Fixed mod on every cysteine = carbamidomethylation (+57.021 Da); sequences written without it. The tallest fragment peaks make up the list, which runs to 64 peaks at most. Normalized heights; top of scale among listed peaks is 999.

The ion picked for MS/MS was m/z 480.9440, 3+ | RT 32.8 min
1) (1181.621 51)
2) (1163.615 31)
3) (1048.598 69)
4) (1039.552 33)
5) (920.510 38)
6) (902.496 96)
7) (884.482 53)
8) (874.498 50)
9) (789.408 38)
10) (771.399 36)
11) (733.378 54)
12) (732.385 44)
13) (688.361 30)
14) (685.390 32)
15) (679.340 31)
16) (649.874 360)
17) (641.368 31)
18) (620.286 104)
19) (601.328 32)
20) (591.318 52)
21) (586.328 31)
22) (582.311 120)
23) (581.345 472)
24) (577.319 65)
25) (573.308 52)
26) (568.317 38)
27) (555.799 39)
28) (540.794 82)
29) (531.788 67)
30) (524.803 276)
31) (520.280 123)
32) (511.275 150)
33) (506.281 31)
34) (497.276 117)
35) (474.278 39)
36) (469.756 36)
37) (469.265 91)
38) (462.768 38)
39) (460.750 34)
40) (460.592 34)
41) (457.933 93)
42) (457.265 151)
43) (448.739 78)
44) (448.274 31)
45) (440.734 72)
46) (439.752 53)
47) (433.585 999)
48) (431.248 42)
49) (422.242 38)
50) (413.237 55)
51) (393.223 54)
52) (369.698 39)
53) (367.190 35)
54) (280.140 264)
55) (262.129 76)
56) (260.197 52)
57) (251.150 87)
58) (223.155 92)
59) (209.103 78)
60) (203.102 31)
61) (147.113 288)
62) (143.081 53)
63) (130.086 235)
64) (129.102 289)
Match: AAHITTREISTLK
Certainty: 99%
Mods: none
Molecular formula: C62H109N19O20
Calculated monoisotopic mass: 1439.8096 Da
Error: +0.4 ppm
Matched intensity: 72%
Bonds covered: 10 of 12
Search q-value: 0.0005
Measured neutral mass: 1439.810 Da
Explained peaks: 147.113 is y1; 260.197 is y2; 448.274 is y4; 474.278 is y8^2; 1048.598 is y9; 524.803 is y9^2; 581.345 is y10^2; 649.874 is y11^2; 433.585 is y11^3; 685.390 is y12^2; 457.265 is y12^3; 143.081 is b2; 280.140 is b3; 393.223 is b4; 440.734 is b8^2; 497.276 is b9^2; 540.794 is b10^2; 1181.621 is b11; 591.318 is b11^2; 129.102 is y1-H2O; 130.086 is y1-NH3; 431.248 is y4-NH3; 262.129 is b3-H2O; 531.788 is b10-H2O^2; 1163.615 is b11-H2O; 582.311 is b11-H2O^2; 203.102 is int TT; 209.103 is int AH; 223.155 is int HI-CO; 251.150 is int HI

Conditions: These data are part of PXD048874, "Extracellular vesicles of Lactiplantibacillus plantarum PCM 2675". The sample: organism: Lactiplantibacillus plantarum; strain: PCM 2675; material: extracellular vesicles; medium: MRS agar. Cleavage enzyme: trypsin. The measurements were made on Q Exactive HF.